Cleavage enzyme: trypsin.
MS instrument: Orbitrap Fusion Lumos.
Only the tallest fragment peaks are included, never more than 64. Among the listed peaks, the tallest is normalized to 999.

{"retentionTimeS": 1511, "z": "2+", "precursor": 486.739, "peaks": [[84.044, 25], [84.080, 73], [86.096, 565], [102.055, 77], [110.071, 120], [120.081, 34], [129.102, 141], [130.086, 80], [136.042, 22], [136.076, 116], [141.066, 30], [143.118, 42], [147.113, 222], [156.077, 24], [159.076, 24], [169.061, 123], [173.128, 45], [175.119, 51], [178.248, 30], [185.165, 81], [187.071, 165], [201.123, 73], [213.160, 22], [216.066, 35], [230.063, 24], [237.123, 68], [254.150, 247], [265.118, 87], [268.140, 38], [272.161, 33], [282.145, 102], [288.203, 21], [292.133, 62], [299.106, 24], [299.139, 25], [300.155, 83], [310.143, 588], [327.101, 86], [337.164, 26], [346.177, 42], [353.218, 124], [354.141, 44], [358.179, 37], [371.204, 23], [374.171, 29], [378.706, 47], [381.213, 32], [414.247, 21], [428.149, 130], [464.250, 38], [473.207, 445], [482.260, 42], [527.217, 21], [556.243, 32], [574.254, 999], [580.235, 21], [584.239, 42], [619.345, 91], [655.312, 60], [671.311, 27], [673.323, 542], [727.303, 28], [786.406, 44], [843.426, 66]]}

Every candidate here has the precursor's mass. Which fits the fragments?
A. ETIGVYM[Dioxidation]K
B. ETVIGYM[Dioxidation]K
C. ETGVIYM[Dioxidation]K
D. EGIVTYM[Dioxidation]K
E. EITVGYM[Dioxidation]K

D, namely EGIVTYM[Dioxidation]K. Ion types: b and y; matched: 4 for A, 4 for B, 4 for C, 10 for D and 4 for E.

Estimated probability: 0.90
Ion assignments: Imm-E-H2O 84.044 | Imm-K-NH3 84.080 | Imm-L/I 86.096 | a1 102.055 | y1-H2O 129.102 | y1-NH3 130.086 | Imm-Y 136.076 | y1 147.113 | a2 159.076 | b2-H2O 169.061 | int(VT-CO) 173.128 | int(IV-CO) 185.165 | b2 187.071 | int(VT) 201.123 | int(IV) 213.160 | int(TY-CO) 237.123 | int(TY) 265.118 | a3 272.161 | b3-H2O 282.145 | y2-H2O 292.133 | int(YM[Dioxidation]-CO) 299.106 | b3 300.155 | y2 310.143 | int(YM[Dioxidation]) 327.101 | y5(2+) 337.164 | b4-H2O 381.213 | int(TYM[Dioxidation]) 428.149 | y3 473.207 | b5-H2O 482.260 | int(VTYM[Dioxidation]) 527.217 | y4-H2O 556.243 | y4 574.254 | y5-H2O 655.312 | y5 673.323 | y6 786.406 | y7 843.426